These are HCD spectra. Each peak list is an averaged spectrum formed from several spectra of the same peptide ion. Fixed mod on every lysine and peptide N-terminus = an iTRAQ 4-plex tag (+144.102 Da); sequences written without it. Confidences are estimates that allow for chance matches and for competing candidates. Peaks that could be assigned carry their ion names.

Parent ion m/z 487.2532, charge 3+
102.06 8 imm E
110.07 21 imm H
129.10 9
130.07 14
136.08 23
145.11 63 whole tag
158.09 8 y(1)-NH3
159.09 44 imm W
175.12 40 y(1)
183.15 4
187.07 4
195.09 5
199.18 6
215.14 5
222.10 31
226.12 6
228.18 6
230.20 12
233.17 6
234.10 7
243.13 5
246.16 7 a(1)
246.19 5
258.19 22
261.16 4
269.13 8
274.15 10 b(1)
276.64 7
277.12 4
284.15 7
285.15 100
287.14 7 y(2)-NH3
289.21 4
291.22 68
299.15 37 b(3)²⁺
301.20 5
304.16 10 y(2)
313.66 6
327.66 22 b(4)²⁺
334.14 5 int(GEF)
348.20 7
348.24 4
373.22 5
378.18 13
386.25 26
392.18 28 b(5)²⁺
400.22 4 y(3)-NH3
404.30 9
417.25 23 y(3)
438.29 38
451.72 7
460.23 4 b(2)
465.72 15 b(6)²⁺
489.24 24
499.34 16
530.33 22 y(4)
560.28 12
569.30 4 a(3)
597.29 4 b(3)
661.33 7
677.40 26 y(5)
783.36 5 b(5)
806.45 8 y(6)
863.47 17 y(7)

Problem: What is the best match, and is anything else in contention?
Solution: {"EWHGEFLLER": "almost certain"}

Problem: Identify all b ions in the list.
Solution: b1, b2, b3, b4, b5 and b6.

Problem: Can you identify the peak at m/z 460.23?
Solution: Identity of m/z 460.23: b(2) - the first 2 residues (EW), charge 1+.

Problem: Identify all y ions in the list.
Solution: y1, y2, y3, y4, y5, y6 and y7.